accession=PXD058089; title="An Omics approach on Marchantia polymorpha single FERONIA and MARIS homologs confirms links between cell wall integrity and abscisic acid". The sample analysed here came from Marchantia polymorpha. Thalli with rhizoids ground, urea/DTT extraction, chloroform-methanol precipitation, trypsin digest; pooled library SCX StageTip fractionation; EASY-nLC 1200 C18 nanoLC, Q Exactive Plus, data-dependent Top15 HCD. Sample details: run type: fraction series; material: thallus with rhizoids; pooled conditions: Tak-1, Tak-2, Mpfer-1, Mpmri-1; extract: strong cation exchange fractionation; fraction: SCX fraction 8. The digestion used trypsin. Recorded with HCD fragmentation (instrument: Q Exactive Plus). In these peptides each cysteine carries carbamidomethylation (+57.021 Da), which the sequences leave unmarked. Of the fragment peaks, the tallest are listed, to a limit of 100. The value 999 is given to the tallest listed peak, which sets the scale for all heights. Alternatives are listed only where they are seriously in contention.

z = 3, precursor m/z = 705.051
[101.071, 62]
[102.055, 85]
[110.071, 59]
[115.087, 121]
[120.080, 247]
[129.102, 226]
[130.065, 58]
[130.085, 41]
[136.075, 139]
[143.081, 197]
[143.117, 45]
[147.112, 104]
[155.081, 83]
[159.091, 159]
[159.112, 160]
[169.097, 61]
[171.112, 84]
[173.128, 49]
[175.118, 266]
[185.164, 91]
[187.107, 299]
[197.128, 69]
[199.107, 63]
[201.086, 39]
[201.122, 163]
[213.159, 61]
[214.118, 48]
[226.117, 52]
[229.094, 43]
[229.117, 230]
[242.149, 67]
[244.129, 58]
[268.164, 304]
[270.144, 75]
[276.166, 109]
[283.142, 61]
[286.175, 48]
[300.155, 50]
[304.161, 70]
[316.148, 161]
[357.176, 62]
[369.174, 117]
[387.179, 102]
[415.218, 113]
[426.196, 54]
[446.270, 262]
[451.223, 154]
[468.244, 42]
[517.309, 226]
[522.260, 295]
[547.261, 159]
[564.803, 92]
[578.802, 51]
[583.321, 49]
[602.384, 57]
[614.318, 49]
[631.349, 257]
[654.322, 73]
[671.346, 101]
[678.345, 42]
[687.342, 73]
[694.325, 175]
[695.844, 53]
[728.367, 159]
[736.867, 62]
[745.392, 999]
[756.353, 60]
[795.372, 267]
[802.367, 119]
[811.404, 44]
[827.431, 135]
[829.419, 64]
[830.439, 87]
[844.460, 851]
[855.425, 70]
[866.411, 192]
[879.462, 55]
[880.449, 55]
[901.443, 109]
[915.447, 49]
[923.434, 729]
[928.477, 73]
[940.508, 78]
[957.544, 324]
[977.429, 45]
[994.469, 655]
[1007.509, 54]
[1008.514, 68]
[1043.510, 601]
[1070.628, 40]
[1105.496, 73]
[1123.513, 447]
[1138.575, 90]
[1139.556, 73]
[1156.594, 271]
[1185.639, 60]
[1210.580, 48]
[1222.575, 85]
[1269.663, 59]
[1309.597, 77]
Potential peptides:
- AAVDKWGTVDILVNNAGITR - very high
Theoretical neutral mass: 2112.1328 Da; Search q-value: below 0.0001; Species: Marchantia polymorpha; Neutral mass: 2112.131 Da; Residues whose order the peaks leave open: K5-W6, G17-I18
Fragment annotation: 115.087 is a(2), 143.081 is b(2), 143.117 is int AV-CO, 159.091 is W immonium, 171.112 is int AV, 173.128 is int TV-CO, 175.118 is y(1), 185.164 is int LV-CO, 201.122 is int TV, 213.159 is int LV, 214.118 is int VN, 229.094 is int NN, 229.117 is int DI, 242.149 is b(3), 244.129 is int DK, 276.166 is y(2), 316.148 is int TVD, 357.176 is b(4), 446.270 is y(4), 468.244 is b(5)-NH3, 517.309 is y(5), 522.260 is b(10)++, 578.802 is b(11)++, 614.318 is y(6)-NH3, 631.349 is y(6), 654.322 is b(6)-NH3, 671.346 is b(6), 728.367 is b(7), 745.392 is y(7), 811.404 is b(8)-H2O, 827.431 is y(8)-NH3, 829.419 is b(8), 844.460 is y(8), 928.477 is b(9), 957.544 is y(9), 1043.510 is b(10), 1070.628 is y(10), 1138.575 is b(11)-H2O, 1156.594 is b(11)
Likely also present: VSVEAGATFGWER [z=2] - 187.107 is b(2), 286.175 is b(3), 304.161 is y(2), 415.218 is b(4), 547.261 is y(4), 694.325 is y(5), 795.372 is y(6), 866.411 is y(7), 923.434 is y(8), 994.469 is y(9), 1123.513 is y(10), 1222.575 is y(11)